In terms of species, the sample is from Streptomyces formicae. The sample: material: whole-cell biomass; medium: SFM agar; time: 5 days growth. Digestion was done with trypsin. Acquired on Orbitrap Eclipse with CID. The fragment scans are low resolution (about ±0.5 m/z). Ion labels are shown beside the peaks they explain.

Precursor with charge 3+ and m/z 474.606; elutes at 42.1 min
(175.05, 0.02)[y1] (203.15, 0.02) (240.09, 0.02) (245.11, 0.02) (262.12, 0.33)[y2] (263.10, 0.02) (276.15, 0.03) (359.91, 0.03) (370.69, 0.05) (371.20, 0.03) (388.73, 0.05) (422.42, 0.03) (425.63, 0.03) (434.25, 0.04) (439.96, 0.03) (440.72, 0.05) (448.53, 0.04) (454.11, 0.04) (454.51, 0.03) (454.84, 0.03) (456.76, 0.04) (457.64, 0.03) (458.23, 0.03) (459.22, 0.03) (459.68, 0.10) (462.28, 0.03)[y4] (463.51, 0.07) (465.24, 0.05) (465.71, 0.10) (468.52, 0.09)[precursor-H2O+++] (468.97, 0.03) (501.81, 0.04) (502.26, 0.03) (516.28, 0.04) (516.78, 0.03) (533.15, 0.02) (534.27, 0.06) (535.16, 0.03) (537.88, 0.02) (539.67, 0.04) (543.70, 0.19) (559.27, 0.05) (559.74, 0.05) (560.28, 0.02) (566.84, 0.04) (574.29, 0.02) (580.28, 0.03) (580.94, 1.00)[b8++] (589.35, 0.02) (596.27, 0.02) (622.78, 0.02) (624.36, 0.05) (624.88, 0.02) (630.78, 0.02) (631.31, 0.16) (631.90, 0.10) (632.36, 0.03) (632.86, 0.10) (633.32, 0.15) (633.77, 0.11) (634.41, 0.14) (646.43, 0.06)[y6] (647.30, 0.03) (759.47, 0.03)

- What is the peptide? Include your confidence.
  [TMTpro]-RSVELAAESR (almost certain, 99%)

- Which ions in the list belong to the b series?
  b8.

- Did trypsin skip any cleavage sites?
  1 missed: after R1.